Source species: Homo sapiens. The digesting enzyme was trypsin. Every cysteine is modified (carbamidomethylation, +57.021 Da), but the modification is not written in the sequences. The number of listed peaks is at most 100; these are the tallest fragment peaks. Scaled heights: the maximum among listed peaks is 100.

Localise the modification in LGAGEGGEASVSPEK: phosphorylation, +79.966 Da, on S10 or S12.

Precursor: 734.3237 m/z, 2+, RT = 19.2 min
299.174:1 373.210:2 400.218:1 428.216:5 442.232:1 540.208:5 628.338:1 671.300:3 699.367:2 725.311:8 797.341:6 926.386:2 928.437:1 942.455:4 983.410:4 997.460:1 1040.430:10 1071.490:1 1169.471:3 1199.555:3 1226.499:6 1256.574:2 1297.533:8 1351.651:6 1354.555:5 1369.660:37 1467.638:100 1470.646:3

It is on S12, making the peptide LGAGEGGEASVS[Phospho]PEK. The observation of y4 at 540.208 and b11 at 928.437 is consistent with S12 and inconsistent with S10.

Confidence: very strong, 99%
Interpreted peaks: y3 373.210, y4 540.208, y7 797.341, y8 926.386, y9 983.410, y10 1040.430, y11 1169.471, y12 1226.499, y13 1297.533, y14 1354.555, b4 299.174, b5 428.216, b8 671.300, b11 928.437, y4-H3PO4 442.232, y6-H3PO4 628.338, y7-H3PO4 699.367, y10-H3PO4 942.455, y11-H3PO4 1071.490, y13-H3PO4 1199.555, y14-H3PO4 1256.574, b12-H3PO4 997.460, a5 400.218, precursor-H2O^2 725.311, precursor 1467.638